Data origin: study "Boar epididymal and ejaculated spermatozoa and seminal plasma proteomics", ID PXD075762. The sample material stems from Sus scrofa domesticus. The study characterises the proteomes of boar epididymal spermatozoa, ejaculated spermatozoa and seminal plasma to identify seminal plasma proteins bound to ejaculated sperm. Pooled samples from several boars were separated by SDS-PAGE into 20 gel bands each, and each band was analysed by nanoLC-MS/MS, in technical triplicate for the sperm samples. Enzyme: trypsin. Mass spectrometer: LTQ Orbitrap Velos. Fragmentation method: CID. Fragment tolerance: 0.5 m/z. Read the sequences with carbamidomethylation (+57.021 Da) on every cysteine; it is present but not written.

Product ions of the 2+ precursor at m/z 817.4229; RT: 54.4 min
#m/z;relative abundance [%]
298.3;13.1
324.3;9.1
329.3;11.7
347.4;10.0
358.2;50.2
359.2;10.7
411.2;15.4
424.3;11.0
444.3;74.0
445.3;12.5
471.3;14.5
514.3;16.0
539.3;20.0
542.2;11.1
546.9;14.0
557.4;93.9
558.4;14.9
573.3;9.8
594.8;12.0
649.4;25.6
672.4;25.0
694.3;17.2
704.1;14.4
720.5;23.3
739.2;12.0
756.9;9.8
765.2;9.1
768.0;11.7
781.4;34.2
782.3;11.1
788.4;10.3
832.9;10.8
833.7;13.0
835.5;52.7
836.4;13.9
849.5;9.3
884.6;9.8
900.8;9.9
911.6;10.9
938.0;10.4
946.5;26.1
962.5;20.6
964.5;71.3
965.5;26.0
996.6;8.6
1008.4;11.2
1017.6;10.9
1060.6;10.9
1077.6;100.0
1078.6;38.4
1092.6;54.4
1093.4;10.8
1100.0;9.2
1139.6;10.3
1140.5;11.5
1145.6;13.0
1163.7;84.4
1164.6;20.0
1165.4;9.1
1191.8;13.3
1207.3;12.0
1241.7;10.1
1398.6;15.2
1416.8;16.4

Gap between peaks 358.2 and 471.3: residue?
The residue matching the gap of 113.1 is leucine or isoleucine (L/I), residue mass 113.1.

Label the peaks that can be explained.
358.2 → b3
359.2 → b3 13C
444.3 → y4
445.3 → y4 13C
471.3 → b4
514.3 → a5
539.3 → y5-H2O or b9^2+
542.2 → b5
546.9 → y9^2+
557.4 → y5
558.4 → y5 13C
672.4 → y6
781.4 → b7-H2O
782.3 → b7-H2O 13C
835.5 → y7
836.4 → y7 13C
946.5 → y8-H2O
962.5 → b8
964.5 → y8
965.5 → y8 13C
1060.6 → b9-NH3
1077.6 → b9
1078.6 → b9 13C
1092.6 → y9
1163.7 → y10
1164.6 → y10 13C
1398.6 → b12-H2O
1416.8 → b12

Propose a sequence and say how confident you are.
DLEIAKEYDLPEAK
Match probability: 0.99
Other contenders: -